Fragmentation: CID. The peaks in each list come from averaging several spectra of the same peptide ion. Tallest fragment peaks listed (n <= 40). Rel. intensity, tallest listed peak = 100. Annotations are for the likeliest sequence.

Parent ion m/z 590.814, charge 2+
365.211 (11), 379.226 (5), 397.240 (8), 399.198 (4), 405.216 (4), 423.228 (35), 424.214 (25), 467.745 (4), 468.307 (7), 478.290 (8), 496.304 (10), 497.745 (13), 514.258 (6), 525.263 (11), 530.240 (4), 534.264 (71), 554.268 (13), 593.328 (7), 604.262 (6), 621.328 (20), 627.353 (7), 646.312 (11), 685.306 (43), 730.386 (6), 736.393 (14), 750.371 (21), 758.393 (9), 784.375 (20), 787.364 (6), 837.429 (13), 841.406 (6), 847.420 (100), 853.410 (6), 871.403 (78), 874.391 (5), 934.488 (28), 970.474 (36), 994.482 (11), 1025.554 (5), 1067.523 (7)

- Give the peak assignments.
  y4 = 423.228, y5 = 554.268, y6 = 685.306, y7 = 784.375, y8 = 871.403, y9 = 970.474, y10 = 1067.523, y10++ = 534.264, b4 = 397.240, b5 = 496.304, b7 = 758.393, y4-H2O = 405.216, y10-H2O++ = 525.263, b4-H2O = 379.226, b5-H2O = 478.290, b8-H2O = 837.429, a5 = 468.307, a7 = 730.386, int. MPVA = 399.198, int. PVSVM = 514.258

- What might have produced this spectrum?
  IPVSVMMPVAH
Confidence in the match: 0.99

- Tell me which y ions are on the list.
  y4, y5, y6, y7, y8, y9 and y10.

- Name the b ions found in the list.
  b4, b5 and b7.

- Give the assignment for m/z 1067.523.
  The peak at m/z 1067.523 is y10: the last 10 residues (PVSVMMPVAH), charge 1+.